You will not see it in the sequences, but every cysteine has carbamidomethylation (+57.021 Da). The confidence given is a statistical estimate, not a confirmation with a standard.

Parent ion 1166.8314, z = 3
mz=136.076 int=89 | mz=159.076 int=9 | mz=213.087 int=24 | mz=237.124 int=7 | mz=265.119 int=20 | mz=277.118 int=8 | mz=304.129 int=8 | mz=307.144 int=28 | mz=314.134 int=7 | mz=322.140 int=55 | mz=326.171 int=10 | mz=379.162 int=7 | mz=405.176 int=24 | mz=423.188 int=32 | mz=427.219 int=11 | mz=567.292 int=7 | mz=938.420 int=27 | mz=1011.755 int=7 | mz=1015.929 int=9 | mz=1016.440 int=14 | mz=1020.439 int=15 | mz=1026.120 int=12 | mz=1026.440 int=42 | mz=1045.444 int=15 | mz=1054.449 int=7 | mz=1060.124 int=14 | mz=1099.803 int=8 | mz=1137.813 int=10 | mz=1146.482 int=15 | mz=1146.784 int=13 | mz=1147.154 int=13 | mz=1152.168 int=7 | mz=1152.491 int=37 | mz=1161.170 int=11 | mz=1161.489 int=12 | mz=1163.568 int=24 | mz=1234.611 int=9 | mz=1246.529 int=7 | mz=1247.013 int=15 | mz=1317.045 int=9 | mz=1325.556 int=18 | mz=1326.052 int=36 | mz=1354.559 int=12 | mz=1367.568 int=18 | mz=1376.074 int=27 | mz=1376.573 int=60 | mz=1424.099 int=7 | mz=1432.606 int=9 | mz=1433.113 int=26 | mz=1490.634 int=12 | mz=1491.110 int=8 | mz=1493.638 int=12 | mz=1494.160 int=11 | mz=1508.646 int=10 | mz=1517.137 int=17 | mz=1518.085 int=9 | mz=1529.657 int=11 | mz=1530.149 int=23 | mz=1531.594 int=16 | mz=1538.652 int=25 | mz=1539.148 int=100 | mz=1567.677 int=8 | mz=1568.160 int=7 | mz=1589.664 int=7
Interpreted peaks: 136.08 [imm Y] | 159.08 [b2] | 213.09 [PD internal] | 237.12 [YT-CO internal] | 265.12 [YT internal] | 304.13 [b3-H2O] | 307.14 [y2] | 314.13 [TPD internal] | 322.14 [b3] | 326.17 [PDI internal] | 405.18 [b4-H2O] | 423.19 [b4] | 427.22 [TPDI internal] | 567.29 [y4] | 938.42 [y7] | 1015.93 [y16++] | 1161.17 [p-NH3+++] | 1163.57 [y9] | 1234.61 [y10] | 1246.53 [y20++] | 1317.05 [y22-NH3++] | 1325.56 [y22++] | 1326.05 [y22++ iso1] | 1367.57 [y23-NH3++] | 1376.07 [y23++] | 1376.57 [y23++ iso1] | 1424.10 [y24-NH3++] | 1432.61 [y24++] | 1433.11 [y24++ iso1] | 1529.66 [y26-H2O++] | 1530.15 [y26-NH3++] | 1531.59 [b27-NH3++] | 1538.65 [y26++]
Sequence: TGYTPDITGTSCVDLNECNQAPKPCNFICK plus a calcium ion in place of two protons (+37.947 Da), site not determined (confidence 40%)

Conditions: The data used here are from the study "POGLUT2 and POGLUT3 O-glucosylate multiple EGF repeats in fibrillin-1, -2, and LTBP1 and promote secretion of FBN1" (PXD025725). The sample analysed here came from Homo sapiens. Conditions of this sample: strain: HEK293T; material: recombinant protein purified from conditioned medium; genotype: wild type; protein: FBN1 C-terminal fragment. The protein sample was treated with trypsin for digestion. Note that the data were acquired on Q Exactive with HCD fragmentation.